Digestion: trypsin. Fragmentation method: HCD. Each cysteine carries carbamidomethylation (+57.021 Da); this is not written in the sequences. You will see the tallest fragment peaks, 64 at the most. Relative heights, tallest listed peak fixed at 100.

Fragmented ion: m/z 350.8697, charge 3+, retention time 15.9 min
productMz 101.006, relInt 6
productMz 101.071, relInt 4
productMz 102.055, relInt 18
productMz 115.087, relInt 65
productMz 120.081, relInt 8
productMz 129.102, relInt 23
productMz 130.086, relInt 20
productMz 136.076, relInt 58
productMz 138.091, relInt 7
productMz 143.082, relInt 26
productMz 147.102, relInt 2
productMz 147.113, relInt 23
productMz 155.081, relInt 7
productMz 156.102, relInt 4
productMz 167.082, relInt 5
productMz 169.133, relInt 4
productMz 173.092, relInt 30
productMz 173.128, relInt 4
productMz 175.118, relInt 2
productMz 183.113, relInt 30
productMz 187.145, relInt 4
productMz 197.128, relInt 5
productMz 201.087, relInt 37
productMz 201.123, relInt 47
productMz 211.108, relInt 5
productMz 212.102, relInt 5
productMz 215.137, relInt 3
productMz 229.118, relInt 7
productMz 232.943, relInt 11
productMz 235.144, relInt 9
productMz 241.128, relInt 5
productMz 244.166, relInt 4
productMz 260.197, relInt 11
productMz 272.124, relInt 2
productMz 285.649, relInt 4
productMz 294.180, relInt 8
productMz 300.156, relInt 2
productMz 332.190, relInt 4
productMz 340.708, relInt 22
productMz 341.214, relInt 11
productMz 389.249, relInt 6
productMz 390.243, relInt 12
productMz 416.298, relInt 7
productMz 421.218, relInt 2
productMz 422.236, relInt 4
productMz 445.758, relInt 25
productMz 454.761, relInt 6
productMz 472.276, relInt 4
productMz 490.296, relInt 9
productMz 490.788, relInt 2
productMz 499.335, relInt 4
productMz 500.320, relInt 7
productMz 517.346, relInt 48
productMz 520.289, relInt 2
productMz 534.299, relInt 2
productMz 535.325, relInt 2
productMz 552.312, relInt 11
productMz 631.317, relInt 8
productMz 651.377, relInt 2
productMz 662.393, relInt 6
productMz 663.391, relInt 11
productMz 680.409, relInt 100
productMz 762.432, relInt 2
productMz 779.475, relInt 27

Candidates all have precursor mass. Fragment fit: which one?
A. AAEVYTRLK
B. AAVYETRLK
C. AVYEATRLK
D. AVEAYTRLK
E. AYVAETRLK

Candidate A.

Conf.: 0.99
Ion assignments:
102.055	imm(E)
115.087	a2
129.102	y1-H2O
130.086	y1-NH3
136.076	imm(Y)
143.082	b2
147.113	y1
173.092	AE-CO internal
201.087	AE internal
201.123	EV-CO internal
211.108	EV-H2O internal
229.118	EV internal
260.197	y2
272.124	b3
300.156	AEV internal
340.708	y5++
390.243	y6++
416.298	y3
421.218	YTR internal
445.758	y7-H2O++
454.761	y7++
499.335	y4-H2O
500.320	y4-NH3
517.346	y4
520.289	VYTR internal
534.299	YTRL internal
662.393	y5-H2O
680.409	y5
779.475	y6